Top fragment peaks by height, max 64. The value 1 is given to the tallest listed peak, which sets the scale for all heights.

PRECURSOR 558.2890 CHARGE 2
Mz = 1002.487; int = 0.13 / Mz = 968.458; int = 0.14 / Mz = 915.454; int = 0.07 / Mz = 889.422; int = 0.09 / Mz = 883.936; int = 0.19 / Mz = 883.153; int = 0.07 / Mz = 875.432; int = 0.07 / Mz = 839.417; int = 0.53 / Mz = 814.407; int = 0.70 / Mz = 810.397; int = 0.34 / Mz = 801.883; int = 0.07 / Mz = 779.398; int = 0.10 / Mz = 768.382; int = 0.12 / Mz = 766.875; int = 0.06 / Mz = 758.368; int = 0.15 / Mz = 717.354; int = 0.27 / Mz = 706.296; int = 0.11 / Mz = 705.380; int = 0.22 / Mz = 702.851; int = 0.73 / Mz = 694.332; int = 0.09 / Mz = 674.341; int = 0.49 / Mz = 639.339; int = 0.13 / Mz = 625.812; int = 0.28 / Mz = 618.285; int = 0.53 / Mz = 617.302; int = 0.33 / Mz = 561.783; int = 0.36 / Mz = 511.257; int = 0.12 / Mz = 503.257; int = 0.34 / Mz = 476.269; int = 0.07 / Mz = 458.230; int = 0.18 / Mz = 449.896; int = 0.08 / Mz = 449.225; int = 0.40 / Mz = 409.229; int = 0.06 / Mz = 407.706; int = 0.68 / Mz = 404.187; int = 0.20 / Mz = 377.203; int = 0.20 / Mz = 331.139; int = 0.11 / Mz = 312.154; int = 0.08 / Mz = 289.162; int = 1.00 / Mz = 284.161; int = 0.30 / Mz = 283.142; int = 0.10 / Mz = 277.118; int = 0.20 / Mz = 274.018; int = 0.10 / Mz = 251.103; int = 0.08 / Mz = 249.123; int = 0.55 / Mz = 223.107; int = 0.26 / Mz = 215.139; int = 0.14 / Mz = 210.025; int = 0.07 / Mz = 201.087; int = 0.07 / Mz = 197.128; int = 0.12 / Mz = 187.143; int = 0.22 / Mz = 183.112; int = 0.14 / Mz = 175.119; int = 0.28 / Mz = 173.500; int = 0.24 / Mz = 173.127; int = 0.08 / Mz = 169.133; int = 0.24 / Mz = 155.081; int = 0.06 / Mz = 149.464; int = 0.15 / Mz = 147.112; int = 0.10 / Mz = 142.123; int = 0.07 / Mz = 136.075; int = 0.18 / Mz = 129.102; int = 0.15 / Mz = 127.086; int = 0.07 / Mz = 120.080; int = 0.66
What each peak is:
173.13  a2
175.12  y1
183.11  b2-18
284.16  b3-18
289.16  y2
312.15  int. PVD
404.19  y3
407.71  y7^2
449.23  y8-18^2
458.23  y8^2
503.26  y4
618.29  y5
717.35  y6
814.41  y7
915.45  y8
1002.49  y9
Top hit: ISTPVDVN(deam)NR
Probability: 0.95
Chemical formula: C46H78N14O18
Calculated monoisotopic mass: 1114.5619 Da
Precursor error: +1.4 ppm
Bonds covered: 9 of 9
Neutral mass: 1114.563 Da

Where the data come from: Taxon: Mus musculus. Peptides were produced with trypsin as the protease. Precursors were fragmented using HCD; instrument: Orbitrap Fusion Lumos.